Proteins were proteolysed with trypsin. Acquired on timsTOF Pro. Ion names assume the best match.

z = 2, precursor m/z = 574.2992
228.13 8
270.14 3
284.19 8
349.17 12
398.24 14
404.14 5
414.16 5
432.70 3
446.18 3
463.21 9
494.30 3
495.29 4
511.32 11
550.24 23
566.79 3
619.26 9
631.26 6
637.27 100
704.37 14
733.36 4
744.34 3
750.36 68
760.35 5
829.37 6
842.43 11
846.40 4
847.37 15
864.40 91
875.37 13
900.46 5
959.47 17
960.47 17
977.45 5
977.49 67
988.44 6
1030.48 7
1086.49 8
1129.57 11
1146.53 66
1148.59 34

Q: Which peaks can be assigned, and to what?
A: y3 +DSK = 349.17, y4 +N = 463.21, y5 +S = 550.24, y6 +S = 637.27, y7 +L = 750.36, y8 +N = 864.40, y8(2+) = 432.70, y9 +I = 977.49, b3 +AVI = 284.19, b4 +N = 398.24, b5 +L = 511.32, y4-NH3 = 446.18, y6-H2O = 619.26, y8-H2O = 846.40, y8-NH3 = 847.37, y9-H2O = 959.47, y9-NH3 = 960.47, b5-NH3 = 494.30, int IN = 228.13, int SSND = 404.14

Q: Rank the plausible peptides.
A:
- AVINLSSNDSK, probability 99%

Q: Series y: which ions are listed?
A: y3, y4, y5, y6, y7, y8 and y9.

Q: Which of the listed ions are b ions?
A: b3, b4 and b5.

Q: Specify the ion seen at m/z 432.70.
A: m/z 432.70 is labelled y8(2+), which refers to the last 8 residues (NLSSNDSK), charge 2+.